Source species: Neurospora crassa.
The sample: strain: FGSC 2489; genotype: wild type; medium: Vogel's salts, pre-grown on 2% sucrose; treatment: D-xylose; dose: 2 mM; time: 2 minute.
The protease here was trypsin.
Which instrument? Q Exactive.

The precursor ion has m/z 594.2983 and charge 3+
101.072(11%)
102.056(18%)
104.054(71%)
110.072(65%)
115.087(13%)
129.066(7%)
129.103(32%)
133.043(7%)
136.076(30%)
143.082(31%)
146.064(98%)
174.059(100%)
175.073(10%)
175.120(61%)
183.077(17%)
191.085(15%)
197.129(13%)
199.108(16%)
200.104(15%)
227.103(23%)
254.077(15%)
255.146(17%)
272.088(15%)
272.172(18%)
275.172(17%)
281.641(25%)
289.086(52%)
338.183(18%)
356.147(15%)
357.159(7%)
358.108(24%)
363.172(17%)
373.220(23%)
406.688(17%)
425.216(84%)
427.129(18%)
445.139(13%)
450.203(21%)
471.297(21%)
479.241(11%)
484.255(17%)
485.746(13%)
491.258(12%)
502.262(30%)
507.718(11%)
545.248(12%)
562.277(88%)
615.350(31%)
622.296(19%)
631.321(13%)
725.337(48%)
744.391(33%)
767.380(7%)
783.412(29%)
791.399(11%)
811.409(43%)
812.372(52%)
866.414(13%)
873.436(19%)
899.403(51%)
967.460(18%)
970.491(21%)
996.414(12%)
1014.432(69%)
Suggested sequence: AQQRPTEPEELETPR (high, 99%)
Mods: none | Molecular formula: C74H121N23O28 | Calculated monoisotopic mass: 1779.8751 Da | Mass error: -1.2 ppm | Backbone bonds with an ion: 9 of 14 | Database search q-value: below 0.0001 | Species: Neurospora crassa | Measured neutral mass: 1779.873 Da
Fragment assignments: 175.120 y1; 272.172 y2; 373.220 y3; 502.262 y4; 615.350 y5; 744.391 y6; 873.436 y7; 970.491 y8; 485.746 y8^2; 791.399 y13^2; 200.104 b2; 811.409 b7; 255.146 y2-NH3; 484.255 y4-H2O; 183.077 b2-NH3; 631.321 b11-H2O^2; 783.412 a7; 356.147 internal EPE; 101.072 imm Q; 102.056 imm E